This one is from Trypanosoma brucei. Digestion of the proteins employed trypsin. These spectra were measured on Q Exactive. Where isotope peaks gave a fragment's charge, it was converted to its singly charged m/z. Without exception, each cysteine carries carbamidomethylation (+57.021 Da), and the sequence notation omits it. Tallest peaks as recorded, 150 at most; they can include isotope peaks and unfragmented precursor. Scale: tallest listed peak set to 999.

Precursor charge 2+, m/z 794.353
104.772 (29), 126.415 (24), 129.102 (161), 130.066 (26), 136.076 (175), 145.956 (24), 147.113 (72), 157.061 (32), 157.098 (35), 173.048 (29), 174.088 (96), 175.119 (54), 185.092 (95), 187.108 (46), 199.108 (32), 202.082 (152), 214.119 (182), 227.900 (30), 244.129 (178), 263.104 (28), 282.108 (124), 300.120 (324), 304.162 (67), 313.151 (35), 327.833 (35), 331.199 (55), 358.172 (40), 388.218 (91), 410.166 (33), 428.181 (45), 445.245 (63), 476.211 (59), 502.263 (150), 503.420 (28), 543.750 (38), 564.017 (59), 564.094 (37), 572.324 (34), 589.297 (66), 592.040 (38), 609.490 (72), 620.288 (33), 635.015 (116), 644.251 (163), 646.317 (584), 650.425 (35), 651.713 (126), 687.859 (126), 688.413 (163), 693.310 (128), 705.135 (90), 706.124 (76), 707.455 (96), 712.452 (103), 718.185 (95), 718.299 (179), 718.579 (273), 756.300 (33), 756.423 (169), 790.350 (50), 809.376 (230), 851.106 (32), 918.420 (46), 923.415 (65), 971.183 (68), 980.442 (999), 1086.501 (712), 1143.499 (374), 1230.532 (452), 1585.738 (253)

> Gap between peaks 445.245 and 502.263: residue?
gap=57.018; residue=glycine (G); residue mass=57.021

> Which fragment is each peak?
147.113 -> y1 +K, 331.199 -> y3 +PS, 388.218 -> y4 +G, 445.245 -> y5 +G, 502.263 -> y6 +G, 589.297 -> y7 +S, 646.317 -> y8 +G, 809.376 -> y9 +Y, 923.415 -> y10 +N, 980.442 -> y11 +G, 1143.499 -> y12 +Y, 1230.532 -> y13 +S, 244.129 -> b3 +SGV, 358.172 -> b4 +N, 129.102 -> y1-H2O, 428.181 -> b5-NH3, 157.098 -> internal GV, 174.088 -> internal NS-CO, 185.092 -> internal PS, 202.082 -> internal NS, 214.119 -> internal VN, 136.076 -> immonium Y

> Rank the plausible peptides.
SGVNSYGNYGSGGGPSK
Probability: 99%
Alternatives: none

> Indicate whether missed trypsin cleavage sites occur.
None present.

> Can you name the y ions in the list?
y1, y3, y4, y5, y6, y7, y8, y9, y10, y11, y12 and y13.

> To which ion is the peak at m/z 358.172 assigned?
m/z 358.172, ion b4, the first 4 residues (SGVN), charge 1+.